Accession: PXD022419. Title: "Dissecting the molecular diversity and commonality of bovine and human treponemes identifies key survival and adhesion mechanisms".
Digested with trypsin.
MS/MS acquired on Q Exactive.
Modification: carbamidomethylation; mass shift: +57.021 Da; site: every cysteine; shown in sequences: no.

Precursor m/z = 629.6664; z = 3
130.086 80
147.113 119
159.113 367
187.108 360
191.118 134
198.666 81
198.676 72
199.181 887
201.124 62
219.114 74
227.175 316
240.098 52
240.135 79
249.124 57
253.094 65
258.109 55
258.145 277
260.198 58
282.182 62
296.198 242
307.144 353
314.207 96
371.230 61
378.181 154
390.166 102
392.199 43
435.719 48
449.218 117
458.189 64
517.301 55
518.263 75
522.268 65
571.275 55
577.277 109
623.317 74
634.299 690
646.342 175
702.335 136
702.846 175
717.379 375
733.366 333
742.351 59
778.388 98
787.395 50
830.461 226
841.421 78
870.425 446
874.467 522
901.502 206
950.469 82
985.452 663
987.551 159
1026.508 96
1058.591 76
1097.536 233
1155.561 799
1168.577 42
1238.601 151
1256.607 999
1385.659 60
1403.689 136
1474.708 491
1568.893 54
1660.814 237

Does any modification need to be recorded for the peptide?
No, none.

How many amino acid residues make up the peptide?
18 residues.

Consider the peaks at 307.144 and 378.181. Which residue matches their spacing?
Spacing 71.037 -> alanine (A), residue mass 71.037.

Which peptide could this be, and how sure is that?
LLSVAFTGIDHVGQAACK
Assignment confidence: 0.99

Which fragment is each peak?
y12+ (1256.607) | a2+ (199.181) | y11+ (1155.561) | y6+ (634.299) | y9+ (985.452) | y14+ (1474.708) | y8+ (870.425) | internal SV-CO (159.113) | internal SV (187.108) | y2+ (307.144) | y7+ (733.366) | b2+ (227.175) | b3-H2O+ (296.198) | y16+ (1660.814) | y3+ (378.181) | y12-H2O+ (1238.601) | y13++ (702.335) | internal AF-CO (191.118) | y1+ (147.113) | y4+ (449.218) | y5+ (577.277) | y15-H2O++ (778.388) | b3+ (314.207) | y1-NH3+ (130.086) | internal AF (219.114) | internal DH (253.094) | internal LS (201.124) | internal LSVA (371.230) | y13-H2O+ (1385.659) | internal FT (249.124) | y15++ (787.395) | y8++ (435.719)
Probable co-eluting peptide: VGTVKPYEIALAEQELK, charge 3, m/z 630.02; its peaks: b3+ (258.145) | y2+ (260.198) | y4+ (517.301) | y5+ (646.342) | y6+ (717.379) | y7+ (830.461) | b8+ (874.467) | y8+ (901.502) | b9+ (987.551) | b10+ (1058.591)